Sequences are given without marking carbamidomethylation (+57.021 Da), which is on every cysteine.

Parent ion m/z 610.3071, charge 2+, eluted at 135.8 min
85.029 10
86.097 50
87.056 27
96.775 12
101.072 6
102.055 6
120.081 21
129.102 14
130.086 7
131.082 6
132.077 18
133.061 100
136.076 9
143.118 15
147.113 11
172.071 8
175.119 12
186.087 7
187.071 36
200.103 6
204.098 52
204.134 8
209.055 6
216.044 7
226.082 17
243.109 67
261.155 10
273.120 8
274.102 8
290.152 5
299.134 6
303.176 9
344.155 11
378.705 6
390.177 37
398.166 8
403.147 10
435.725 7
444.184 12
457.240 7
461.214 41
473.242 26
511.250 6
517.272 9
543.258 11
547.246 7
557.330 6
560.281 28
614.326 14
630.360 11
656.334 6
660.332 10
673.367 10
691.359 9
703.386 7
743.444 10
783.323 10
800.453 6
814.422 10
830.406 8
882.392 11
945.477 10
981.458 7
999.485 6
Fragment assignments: {"133.061": "y1 +N", "204.098": "y2 +A", "547.246": "y6", "660.332": "y7 +L", "243.109": "b2 +NQ", "390.177": "b3 +F", "461.214": "b4 +A", "560.281": "b5 +V", "673.367": "b6 +L", "945.477": "b9 +TNG", "186.087": "y2-18", "187.071": "y2-17", "226.082": "b2-17", "444.184": "b4-17", "543.258": "b5-17", "656.334": "b6-17", "999.485": "b10-17", "87.056": "a1", "172.071": "int(NG)", "200.103": "int(GAA)", "273.120": "int(TNG)", "344.155": "int(TNGA)", "86.097": "immonium L/I", "101.072": "immonium Q", "120.081": "immonium F"}
Proposed sequence: NQFAVLTNGAAN
Assignment confidence: 99%
Other candidates: none
Modifications: none; Chemical formula: C52H82N16O18; Theoretical neutral mass: 1218.5993 Da; Share of listed intensity explained: 62%; Bonds covered: 8 of 11; Observed mass: 1218.600 Da; Peptide ends: one end was not made by the enzyme; Residues the ladder does not order: N1-Q2, T7-G9

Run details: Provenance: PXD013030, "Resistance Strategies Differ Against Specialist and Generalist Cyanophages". Experimental condition: organism: Synechococcus; treatment: cyanophage infection. The enzyme used for digestion was trypsin. MS/MS on Q Exactive, fragmentation by HCD.